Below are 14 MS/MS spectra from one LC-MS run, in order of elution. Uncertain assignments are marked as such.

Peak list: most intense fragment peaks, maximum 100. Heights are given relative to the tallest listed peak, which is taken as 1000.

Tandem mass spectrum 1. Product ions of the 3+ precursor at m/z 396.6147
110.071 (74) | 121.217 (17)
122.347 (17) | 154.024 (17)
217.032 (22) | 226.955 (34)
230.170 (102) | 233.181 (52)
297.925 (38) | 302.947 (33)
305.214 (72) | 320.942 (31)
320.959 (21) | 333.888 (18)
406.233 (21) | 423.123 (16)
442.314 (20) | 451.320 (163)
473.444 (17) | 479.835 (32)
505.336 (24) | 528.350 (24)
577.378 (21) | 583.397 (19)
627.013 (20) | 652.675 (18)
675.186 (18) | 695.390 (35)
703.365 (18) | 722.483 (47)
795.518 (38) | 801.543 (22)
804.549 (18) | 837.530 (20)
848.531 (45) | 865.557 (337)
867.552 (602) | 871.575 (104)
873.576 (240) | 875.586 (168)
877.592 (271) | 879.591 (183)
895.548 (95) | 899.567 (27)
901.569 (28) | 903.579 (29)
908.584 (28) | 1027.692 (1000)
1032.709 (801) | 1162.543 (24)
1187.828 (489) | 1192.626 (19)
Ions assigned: none made
Best candidate: unassigned

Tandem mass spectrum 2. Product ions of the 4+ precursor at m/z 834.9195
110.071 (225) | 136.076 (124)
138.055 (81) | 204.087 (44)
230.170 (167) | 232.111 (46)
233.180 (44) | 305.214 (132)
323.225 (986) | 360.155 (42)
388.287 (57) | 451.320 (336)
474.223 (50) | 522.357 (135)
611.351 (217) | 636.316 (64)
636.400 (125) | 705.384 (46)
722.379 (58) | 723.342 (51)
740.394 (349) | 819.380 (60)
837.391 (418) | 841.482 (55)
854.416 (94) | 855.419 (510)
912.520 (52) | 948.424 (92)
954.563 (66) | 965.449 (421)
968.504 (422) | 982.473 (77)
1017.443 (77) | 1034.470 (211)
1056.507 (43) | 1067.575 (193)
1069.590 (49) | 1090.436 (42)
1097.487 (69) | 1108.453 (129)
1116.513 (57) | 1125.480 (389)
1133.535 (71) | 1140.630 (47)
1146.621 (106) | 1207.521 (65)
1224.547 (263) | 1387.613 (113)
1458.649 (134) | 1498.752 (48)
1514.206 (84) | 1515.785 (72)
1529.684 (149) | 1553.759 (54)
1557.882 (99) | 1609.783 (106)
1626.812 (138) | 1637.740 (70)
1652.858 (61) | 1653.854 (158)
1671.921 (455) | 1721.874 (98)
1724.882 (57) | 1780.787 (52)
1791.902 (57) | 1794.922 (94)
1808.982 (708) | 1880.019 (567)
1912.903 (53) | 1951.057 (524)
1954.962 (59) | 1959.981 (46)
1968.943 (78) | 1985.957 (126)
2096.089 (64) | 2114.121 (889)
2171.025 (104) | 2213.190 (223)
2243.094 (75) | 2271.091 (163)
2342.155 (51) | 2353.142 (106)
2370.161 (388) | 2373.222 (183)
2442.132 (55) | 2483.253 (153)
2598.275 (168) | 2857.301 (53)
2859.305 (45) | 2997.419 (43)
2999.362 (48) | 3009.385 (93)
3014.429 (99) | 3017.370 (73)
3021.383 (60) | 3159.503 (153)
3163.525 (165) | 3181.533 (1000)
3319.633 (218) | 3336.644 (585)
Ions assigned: none made
Best candidate: no reliable match

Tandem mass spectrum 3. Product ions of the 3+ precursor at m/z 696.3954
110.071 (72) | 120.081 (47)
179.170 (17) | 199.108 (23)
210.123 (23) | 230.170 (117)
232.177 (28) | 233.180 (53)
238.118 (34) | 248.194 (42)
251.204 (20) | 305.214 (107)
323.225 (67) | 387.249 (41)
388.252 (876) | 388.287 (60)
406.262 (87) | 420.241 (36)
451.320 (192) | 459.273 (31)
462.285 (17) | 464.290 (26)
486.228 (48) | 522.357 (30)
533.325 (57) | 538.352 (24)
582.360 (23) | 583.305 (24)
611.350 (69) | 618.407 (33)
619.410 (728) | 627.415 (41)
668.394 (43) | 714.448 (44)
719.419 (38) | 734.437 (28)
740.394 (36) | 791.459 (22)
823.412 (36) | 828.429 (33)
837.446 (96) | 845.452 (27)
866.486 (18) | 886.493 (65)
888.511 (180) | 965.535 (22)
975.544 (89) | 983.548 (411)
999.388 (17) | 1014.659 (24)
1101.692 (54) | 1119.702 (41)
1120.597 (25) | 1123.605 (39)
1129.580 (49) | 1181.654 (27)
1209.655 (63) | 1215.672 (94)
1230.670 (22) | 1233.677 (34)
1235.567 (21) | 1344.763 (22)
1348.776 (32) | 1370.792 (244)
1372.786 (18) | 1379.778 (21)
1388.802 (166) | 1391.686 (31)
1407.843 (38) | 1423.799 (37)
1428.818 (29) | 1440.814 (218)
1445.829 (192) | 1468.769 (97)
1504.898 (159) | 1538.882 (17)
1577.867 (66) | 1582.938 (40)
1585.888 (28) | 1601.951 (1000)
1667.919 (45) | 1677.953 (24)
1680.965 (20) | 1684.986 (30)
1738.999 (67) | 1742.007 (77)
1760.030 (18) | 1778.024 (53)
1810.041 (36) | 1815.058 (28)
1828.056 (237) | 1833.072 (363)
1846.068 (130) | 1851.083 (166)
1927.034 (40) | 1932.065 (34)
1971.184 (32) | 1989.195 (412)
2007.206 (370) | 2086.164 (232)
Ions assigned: none made
Best candidate: no reliable match

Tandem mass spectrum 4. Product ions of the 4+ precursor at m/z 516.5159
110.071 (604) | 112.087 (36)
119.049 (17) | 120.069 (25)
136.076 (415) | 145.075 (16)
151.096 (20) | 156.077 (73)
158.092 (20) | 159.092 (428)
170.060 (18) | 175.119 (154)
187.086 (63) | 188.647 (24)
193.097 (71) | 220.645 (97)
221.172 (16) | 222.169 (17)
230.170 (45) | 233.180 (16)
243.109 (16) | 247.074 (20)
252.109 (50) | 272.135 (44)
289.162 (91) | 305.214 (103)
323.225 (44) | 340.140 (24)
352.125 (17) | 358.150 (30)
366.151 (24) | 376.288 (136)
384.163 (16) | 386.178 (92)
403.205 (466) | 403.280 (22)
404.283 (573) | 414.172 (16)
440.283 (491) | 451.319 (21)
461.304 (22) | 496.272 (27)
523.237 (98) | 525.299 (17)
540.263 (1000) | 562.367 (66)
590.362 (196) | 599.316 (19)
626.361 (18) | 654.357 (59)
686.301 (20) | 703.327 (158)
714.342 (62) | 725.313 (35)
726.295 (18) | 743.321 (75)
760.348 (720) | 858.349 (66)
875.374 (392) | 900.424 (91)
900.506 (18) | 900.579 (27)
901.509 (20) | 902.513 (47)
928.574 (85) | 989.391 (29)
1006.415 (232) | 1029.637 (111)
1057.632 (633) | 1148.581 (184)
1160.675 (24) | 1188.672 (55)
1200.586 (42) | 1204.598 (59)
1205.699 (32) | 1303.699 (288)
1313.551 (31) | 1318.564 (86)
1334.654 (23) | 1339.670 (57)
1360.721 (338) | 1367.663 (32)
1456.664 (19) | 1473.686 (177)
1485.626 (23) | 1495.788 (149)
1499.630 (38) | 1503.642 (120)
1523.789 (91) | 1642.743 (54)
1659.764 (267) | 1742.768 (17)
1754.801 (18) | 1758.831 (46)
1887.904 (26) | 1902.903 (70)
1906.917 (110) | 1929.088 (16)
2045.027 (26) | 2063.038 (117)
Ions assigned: none made
Best candidate: no confident match

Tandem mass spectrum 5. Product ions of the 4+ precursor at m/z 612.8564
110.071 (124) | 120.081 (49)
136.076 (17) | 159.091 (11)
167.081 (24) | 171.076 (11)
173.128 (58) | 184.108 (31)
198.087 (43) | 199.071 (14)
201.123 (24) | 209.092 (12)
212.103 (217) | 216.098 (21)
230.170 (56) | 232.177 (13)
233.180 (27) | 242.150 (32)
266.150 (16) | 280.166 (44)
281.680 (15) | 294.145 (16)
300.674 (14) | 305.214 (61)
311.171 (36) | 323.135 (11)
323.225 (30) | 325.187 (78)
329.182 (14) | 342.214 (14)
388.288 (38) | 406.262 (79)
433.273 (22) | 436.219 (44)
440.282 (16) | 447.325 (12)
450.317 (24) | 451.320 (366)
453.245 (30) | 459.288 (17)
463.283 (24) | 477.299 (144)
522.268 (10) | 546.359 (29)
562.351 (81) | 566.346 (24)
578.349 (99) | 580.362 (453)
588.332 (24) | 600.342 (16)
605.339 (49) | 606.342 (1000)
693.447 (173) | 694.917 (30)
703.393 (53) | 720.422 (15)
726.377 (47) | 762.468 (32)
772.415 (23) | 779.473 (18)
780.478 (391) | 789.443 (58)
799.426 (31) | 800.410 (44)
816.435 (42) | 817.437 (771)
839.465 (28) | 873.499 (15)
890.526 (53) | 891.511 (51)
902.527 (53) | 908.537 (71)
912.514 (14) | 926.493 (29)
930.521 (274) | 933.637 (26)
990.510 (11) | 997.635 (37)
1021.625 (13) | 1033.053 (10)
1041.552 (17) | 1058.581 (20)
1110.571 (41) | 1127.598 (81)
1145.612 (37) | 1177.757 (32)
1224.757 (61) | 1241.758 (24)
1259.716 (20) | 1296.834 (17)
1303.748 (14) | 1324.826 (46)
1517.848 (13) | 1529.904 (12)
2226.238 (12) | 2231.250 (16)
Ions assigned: none made
Best candidate: no confident match

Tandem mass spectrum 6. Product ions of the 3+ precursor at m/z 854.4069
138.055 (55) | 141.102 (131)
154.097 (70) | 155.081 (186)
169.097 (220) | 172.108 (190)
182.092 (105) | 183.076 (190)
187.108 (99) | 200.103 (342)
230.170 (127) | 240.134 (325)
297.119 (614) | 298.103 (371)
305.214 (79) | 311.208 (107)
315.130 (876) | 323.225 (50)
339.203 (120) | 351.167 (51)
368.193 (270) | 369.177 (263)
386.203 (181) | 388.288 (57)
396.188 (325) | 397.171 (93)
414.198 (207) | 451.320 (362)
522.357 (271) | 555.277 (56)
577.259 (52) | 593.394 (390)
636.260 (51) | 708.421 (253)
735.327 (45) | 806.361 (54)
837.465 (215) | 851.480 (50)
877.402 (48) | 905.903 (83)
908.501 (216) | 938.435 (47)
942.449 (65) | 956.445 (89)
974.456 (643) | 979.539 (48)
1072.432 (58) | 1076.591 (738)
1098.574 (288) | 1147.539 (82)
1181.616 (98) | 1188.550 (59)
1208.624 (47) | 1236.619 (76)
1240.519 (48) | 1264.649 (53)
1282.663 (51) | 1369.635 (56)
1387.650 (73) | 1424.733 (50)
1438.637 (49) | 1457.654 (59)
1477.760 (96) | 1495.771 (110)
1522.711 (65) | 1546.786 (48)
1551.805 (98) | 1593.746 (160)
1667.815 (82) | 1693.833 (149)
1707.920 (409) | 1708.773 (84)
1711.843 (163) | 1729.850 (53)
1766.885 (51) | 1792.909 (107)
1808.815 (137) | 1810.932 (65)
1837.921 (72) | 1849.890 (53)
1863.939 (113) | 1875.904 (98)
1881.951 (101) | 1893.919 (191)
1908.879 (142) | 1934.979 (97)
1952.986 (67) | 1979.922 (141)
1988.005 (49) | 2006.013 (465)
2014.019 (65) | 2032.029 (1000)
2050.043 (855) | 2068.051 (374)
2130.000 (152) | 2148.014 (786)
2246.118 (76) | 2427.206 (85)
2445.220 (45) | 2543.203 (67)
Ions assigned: none made
Best candidate: no confident match

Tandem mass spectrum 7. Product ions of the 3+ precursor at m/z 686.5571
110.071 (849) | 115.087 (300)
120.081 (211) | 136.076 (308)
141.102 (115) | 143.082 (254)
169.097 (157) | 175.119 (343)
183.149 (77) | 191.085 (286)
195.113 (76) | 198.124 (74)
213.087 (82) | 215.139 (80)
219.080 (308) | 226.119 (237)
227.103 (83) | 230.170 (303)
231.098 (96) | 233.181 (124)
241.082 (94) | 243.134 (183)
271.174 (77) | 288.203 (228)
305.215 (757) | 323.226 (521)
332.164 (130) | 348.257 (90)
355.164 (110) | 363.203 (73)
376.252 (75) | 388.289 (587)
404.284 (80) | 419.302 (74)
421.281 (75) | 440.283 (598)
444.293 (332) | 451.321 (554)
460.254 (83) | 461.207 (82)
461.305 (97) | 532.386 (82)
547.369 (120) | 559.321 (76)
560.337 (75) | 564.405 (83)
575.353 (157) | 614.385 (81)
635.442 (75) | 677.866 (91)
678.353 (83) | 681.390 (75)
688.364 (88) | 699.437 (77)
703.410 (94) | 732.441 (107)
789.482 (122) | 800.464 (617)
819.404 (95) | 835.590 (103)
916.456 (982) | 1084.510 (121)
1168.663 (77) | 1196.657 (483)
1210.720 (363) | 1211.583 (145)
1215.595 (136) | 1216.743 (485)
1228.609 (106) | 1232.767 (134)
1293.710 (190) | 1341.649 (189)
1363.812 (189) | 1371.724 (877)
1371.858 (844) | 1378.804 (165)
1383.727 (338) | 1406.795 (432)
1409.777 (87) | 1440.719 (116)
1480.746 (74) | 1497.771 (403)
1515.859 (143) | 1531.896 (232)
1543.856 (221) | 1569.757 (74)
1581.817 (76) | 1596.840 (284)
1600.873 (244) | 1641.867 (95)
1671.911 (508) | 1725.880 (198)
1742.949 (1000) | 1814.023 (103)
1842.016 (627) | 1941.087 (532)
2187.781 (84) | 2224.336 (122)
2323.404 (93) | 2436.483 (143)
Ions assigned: none made
Best candidate: unassigned

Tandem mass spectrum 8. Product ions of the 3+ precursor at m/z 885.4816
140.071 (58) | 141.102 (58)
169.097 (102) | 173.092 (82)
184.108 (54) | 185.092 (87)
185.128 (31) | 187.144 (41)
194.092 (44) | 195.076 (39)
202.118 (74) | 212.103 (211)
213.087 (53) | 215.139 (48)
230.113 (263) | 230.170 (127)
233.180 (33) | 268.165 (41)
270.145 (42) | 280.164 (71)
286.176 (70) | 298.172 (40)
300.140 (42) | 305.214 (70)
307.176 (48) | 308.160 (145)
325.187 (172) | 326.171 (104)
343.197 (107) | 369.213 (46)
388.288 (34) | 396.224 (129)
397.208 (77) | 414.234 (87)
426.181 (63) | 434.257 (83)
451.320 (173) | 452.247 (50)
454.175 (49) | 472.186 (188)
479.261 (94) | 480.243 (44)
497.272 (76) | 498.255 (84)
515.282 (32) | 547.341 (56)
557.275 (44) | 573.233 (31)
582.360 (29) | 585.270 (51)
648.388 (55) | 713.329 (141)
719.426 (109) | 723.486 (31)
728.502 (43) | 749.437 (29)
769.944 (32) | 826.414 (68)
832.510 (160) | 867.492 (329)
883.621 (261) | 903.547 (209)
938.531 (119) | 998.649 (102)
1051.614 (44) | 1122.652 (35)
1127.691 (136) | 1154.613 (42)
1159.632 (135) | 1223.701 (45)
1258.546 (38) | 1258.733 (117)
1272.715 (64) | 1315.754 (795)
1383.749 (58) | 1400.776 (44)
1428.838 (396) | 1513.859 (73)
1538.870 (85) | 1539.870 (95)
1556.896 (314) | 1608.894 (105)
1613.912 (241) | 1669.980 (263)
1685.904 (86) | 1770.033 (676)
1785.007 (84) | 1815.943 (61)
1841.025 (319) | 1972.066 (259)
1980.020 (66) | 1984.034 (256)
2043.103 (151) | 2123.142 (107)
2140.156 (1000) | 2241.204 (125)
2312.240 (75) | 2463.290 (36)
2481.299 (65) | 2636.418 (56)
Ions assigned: none made
Best candidate: unidentified

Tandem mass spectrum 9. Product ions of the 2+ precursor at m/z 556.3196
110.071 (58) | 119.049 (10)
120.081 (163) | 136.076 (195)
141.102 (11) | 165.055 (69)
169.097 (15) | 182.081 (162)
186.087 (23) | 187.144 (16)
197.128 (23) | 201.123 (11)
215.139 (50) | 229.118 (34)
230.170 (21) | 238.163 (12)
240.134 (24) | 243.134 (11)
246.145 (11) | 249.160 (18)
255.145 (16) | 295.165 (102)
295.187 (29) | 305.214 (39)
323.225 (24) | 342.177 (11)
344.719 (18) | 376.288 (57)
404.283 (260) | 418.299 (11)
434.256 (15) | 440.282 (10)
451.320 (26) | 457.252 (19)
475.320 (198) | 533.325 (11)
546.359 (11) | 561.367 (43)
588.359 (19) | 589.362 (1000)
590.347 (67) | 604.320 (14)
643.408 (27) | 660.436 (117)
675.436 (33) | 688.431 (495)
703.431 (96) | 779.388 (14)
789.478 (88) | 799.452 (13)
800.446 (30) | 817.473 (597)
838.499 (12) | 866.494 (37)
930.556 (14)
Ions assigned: none made
Best candidate: unknown

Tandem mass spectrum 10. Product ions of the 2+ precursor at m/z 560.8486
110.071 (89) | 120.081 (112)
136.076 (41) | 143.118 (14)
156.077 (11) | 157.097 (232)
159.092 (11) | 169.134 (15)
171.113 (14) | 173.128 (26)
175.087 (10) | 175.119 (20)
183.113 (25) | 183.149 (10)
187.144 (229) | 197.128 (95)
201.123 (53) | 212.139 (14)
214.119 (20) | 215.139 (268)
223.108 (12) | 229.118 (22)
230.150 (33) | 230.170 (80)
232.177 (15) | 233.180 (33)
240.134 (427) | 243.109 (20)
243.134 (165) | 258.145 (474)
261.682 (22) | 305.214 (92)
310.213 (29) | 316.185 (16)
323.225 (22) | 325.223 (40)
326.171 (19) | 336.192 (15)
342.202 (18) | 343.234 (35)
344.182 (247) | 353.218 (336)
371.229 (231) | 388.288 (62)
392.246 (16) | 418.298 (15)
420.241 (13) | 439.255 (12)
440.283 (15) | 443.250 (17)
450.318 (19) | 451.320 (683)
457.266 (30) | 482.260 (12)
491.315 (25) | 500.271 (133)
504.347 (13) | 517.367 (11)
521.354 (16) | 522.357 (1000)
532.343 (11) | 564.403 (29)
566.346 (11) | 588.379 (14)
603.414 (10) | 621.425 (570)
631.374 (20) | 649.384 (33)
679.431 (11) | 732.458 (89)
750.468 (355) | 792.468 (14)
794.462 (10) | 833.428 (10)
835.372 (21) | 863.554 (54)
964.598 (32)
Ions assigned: none made
Best candidate: unknown

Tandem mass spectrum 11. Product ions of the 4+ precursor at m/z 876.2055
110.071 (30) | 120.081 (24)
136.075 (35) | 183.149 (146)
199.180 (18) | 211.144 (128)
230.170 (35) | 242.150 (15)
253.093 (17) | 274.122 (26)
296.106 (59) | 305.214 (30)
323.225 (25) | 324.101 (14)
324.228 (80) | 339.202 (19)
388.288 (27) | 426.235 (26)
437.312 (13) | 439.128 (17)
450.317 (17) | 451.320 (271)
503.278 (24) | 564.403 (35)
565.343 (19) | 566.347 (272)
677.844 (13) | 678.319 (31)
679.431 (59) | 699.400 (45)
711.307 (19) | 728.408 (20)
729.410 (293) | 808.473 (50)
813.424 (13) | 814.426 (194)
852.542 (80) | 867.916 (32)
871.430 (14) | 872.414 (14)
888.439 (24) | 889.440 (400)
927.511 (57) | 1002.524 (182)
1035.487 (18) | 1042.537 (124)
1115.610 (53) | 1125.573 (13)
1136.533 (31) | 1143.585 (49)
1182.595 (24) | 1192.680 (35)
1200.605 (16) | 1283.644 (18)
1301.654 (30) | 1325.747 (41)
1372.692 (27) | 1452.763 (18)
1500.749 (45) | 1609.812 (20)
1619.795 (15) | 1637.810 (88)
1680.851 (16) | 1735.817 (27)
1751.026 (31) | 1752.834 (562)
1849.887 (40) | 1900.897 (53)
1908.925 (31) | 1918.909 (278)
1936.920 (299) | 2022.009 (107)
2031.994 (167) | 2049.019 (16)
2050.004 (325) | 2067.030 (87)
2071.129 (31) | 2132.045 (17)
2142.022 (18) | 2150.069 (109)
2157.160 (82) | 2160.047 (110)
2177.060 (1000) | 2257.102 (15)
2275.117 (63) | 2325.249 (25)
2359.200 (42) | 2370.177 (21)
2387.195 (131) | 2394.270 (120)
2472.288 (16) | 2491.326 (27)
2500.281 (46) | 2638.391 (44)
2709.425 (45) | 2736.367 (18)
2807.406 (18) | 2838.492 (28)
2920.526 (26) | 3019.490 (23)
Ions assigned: none made
Best candidate: unidentified

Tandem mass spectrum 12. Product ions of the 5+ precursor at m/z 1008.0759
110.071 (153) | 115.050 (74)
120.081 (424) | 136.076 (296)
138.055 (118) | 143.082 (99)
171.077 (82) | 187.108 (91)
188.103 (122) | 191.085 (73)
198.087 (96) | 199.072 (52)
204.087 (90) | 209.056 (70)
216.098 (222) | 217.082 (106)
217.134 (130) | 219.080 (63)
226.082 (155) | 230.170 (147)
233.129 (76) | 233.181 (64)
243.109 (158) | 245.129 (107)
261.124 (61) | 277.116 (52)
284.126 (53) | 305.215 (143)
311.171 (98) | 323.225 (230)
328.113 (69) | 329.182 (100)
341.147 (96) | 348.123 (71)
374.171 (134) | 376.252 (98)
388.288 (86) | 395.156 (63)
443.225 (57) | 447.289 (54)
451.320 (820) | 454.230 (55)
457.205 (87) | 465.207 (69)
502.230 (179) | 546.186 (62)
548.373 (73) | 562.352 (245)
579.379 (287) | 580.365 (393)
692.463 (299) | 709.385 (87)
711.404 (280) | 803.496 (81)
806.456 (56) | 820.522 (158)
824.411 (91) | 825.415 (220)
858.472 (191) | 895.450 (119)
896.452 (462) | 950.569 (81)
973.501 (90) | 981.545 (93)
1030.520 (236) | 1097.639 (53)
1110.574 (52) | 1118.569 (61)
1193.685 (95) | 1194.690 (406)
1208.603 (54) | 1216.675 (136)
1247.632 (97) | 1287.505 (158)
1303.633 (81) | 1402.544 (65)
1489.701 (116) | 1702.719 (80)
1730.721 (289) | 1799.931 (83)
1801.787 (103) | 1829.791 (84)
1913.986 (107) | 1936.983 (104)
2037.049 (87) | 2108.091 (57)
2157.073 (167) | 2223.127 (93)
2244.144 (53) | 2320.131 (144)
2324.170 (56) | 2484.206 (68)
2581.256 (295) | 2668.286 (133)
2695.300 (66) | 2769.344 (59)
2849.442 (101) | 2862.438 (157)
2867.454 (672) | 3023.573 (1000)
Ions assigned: none made
Best candidate: none found

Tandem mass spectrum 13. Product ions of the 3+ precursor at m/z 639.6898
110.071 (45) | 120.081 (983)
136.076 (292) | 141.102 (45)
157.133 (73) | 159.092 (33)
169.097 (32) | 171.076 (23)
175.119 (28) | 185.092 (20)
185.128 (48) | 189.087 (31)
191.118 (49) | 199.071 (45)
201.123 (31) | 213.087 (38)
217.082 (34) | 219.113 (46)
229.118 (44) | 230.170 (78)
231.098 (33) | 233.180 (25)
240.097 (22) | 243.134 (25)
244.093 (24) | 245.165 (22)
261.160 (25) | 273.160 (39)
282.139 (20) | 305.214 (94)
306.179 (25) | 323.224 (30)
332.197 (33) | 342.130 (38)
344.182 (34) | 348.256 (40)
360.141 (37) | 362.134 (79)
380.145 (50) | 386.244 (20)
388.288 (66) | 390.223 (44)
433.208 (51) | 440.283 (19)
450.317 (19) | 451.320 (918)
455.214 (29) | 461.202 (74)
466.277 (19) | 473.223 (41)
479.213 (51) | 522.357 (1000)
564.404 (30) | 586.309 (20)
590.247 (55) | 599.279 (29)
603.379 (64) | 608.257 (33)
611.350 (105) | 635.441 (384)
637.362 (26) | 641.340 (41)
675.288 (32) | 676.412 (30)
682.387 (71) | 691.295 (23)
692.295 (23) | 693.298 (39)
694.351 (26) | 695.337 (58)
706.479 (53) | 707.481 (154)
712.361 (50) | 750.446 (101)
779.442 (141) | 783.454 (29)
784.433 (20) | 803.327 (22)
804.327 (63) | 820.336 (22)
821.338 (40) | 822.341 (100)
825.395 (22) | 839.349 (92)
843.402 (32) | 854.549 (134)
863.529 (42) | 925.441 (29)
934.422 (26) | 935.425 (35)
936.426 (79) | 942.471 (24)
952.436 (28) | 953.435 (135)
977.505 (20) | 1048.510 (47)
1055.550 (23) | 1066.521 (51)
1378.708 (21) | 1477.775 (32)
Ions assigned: none made
Best candidate: unassigned

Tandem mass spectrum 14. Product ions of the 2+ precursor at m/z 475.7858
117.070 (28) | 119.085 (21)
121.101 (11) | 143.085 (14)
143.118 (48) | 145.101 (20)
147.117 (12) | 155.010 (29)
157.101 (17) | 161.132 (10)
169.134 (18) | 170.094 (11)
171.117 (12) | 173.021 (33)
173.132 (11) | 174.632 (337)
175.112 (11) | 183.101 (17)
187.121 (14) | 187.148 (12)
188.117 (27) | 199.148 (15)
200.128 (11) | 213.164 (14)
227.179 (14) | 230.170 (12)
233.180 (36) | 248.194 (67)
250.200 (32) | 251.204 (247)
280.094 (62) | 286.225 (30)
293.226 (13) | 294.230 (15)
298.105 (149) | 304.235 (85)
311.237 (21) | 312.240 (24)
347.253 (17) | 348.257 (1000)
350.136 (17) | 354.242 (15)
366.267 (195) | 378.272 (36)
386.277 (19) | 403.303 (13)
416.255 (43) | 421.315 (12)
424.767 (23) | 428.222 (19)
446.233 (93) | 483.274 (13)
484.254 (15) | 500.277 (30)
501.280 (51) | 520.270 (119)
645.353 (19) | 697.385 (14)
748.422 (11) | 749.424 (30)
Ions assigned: none made
Best candidate: not identified

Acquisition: The analysed material came from Rattus norvegicus. Young adult (8 weeks) and aged (70 weeks) rats received ethanol or water by gavage every other day ten times, then were tested for spatial memory and behavioral flexibility. Hippocampal proteomes and phosphoproteomes were compared between ethanol- and water-treated rats within each age group using TMTpro multiplexing, with one plex per age group fractionated into many runs. Sample conditions: material: hippocampus; time: young adult (8 weeks old at start); tmt mix: ethanol gavage and water gavage rats; fraction: 22. The proteins had been digested by trypsin. The measurements were made on Q Exactive HF.